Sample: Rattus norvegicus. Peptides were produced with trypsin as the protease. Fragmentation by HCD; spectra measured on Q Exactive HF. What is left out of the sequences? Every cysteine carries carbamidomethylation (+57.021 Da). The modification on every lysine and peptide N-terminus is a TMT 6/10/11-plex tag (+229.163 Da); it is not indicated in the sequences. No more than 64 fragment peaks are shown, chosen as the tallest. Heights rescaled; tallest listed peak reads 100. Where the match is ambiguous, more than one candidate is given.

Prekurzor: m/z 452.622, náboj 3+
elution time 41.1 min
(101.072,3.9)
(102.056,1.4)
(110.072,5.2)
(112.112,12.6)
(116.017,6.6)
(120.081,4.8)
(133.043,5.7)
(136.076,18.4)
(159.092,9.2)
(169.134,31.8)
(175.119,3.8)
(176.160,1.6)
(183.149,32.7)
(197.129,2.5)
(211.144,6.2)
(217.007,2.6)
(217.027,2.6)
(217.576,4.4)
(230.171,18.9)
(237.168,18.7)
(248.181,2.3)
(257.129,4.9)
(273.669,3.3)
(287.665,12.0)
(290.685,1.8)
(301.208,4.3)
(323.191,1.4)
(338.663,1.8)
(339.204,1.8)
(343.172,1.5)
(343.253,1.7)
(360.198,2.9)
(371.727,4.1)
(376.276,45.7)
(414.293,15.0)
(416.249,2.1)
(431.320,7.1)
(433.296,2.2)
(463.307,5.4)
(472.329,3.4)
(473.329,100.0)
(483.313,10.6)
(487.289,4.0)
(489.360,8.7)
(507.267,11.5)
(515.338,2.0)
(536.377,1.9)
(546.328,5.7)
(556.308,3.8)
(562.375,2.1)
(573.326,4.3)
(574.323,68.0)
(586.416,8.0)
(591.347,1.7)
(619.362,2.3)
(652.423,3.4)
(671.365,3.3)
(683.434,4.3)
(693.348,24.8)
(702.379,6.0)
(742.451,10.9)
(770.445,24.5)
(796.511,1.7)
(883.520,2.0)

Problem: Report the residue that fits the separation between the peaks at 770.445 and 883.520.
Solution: The gap comes to 113.075. The residue that fits is leucine or isoleucine (L/I), residue mass 113.084.

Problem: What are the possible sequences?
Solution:
* ALCPVIPK - firm, 99%

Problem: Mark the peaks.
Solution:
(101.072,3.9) n/a
(102.056,1.4) n/a
(110.072,5.2) n/a
(112.112,12.6) n/a
(116.017,6.6) n/a
(120.081,4.8) n/a
(133.043,5.7) imm. C(cam)
(136.076,18.4) n/a
(159.092,9.2) n/a
(169.134,31.8) internal-PV-CO
(175.119,3.8) n/a
(176.160,1.6) n/a
(183.149,32.7) internal-IP-CO
(197.129,2.5) internal-PV
(211.144,6.2) internal-IP
(217.007,2.6) n/a
(217.027,2.6) n/a
(217.576,4.4) n/a
(230.171,18.9) intact tag
(237.168,18.7) y2 2+
(248.181,2.3) n/a
(257.129,4.9) n/a
(273.669,3.3) n/a
(287.665,12.0) n/a
(290.685,1.8) n/a
(301.208,4.3) b1
(323.191,1.4) n/a
(338.663,1.8) n/a
(339.204,1.8) n/a
(343.172,1.5) n/a
(343.253,1.7) n/a
(360.198,2.9) n/a
(371.727,4.1) n/a
(376.276,45.7) y1
(414.293,15.0) b2
(416.249,2.1) n/a
(431.320,7.1) n/a
(433.296,2.2) n/a
(463.307,5.4) n/a
(472.329,3.4) n/a
(473.329,100.0) y2
(483.313,10.6) n/a
(487.289,4.0) n/a
(489.360,8.7) n/a
(507.267,11.5) n/a
(515.338,2.0) n/a
(536.377,1.9) n/a
(546.328,5.7) a3
(556.308,3.8) b3-H2O
(562.375,2.1) n/a
(573.326,4.3) n/a
(574.323,68.0) b3
(586.416,8.0) y3
(591.347,1.7) n/a
(619.362,2.3) n/a
(652.423,3.4) n/a
(671.365,3.3) n/a
(683.434,4.3) n/a
(693.348,24.8) n/a
(702.379,6.0) n/a
(742.451,10.9) a5
(770.445,24.5) b5
(796.511,1.7) n/a
(883.520,2.0) b6

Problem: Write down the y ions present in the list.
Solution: y1, y2 and y3.

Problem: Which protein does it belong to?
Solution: Polyribonucleotide nucleotidyltransferase 1, mitochondrial (Pnpt1, G3V6G7), residues 457 to 464.

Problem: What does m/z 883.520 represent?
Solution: The signal at m/z 883.520 is annotated b6: the first 6 residues (ALCPVI), charge 1+.